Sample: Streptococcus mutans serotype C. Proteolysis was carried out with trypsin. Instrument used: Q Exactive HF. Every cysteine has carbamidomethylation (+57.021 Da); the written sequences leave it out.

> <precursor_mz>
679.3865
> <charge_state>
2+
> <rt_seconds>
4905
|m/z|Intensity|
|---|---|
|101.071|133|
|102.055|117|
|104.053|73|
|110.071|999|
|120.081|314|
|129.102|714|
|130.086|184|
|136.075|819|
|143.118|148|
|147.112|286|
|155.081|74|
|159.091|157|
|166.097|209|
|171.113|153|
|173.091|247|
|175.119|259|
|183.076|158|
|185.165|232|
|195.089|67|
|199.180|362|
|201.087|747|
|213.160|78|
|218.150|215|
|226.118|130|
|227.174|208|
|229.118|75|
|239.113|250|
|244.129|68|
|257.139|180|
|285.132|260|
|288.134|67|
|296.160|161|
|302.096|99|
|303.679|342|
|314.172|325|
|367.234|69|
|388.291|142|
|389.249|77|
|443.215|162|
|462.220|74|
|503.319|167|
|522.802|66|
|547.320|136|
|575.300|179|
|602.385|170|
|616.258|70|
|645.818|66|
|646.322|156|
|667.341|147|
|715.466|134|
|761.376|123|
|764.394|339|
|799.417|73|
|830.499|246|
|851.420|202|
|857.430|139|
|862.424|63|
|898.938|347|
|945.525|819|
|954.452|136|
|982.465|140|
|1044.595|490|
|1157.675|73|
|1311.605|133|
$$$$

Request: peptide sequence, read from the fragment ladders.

The precursor at m/z 679.3865, charge 2+, has a neutral mass of 1356.758 Da.

y ladder (C-terminus first), start = water + proton (19.018):
y1 147.112: +128.094 = K
y3 388.291: +241.179 = a gap consistent with K + L/I
y4 503.319: +115.028 = D
y5 602.385: +99.066 = V
y6 715.466: +113.081 = L/I
y7 830.499: +115.033 = D
y8 945.525: +115.026 = D
y9 1044.595: +99.070 = V
y10 1157.675: +113.080 = L/I
Taking the last y ion from MH+ leaves 200.09 = a gap consistent with A + E

Here is the b series, read from the N-terminus and starting from a proton (1.007):
b2 201.087: +200.080 = a gap consistent with A + E
b3 314.172: +113.085 = L/I

Result: [200.080 Da]LVDDLVD[241.179 Da]K, incomplete where a mass is shown. Read L as L or I.

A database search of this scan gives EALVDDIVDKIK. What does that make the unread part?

The gap of 200.080 is EA, calculated 200.080.
The gap of 241.179 is KI, calculated 241.179.
Calculated mass 1356.750 Da; observed 1356.758 Da.

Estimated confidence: high, 90%
Fragment matches: 147.112: y1; 388.291: y3; 503.319: y4; 602.385: y5; 715.466: y6; 830.499: y7; 945.525: y8; 1044.595: y9; 522.802: y9²⁺; 1157.675: y10; 201.087: b2; 314.172: b3; 129.102: y1-H2O; 130.086: y1-NH3; 183.076: b2-H2O; 296.160: b3-H2O; 102.055: a1; 173.091: a2; 443.215: int. LVDD
Another precursor seems to contribute: HFAEMMNNKNEVIYQTWLEDAK, charge 4, m/z 678.57; its peaks: 218.150: y2; 285.132: b2; 462.220: y4; 575.300: y5; 616.258: b5; 862.424: y7